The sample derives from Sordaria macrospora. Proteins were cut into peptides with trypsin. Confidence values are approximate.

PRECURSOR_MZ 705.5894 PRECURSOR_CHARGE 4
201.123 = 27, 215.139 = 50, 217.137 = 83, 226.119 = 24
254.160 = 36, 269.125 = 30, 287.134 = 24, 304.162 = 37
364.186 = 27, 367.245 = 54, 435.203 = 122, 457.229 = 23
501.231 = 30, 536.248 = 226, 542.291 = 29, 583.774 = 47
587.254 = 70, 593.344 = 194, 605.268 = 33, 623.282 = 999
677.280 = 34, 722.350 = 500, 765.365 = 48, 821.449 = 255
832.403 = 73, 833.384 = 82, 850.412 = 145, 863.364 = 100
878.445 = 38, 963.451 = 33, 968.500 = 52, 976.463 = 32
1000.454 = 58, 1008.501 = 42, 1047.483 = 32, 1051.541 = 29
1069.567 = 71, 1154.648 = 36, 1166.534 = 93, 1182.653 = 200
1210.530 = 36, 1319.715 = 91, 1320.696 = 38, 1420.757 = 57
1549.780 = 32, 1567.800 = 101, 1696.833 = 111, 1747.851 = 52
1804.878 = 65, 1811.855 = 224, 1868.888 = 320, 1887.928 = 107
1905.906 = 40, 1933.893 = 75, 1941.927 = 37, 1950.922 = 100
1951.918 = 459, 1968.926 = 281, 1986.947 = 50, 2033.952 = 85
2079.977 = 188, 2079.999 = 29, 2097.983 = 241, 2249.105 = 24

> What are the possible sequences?
RPLPEIDFTIHTM[+15.9949]EDGTQVSTMER (confidence 99%)

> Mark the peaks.
304.162 -> y2 +ER, 435.203 -> y3 +M, 536.248 -> y4 +T, 623.282 -> y5 +S, 722.350 -> y6 +V, 850.412 -> y7 +Q, 254.160 -> b2 +RP, 367.245 -> b3 +L, 593.344 -> b5 +PE, 821.449 -> b7 +ID, 1069.567 -> b9 +FT, 1182.653 -> b10 +I, 1319.715 -> b11 +H, 1420.757 -> b12 +T, 1567.800 -> b13 +M[+15.9949], 1696.833 -> b14 +E, 1811.855 -> b15 +D, 1868.888 -> b16 +G, 2097.983 -> b18 +TQ, 287.134 -> y2-NH3, 605.268 -> y5-H2O, 832.403 -> y7-H2O, 833.384 -> y7-NH3, 1549.780 -> b13-H2O, 1804.878 -> b16-CH4SO, 1951.918 -> b17-H2O, 976.463 -> b17-H2O++, 2079.977 -> b18-H2O, 215.139 -> TI internal

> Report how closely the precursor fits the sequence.
The expected m/z is 705.5889, making the error +0.7 ppm.

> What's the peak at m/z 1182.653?
That peak, m/z 1182.653, is b10: the first 10 residues (RPLPEIDFTI), charge 1+.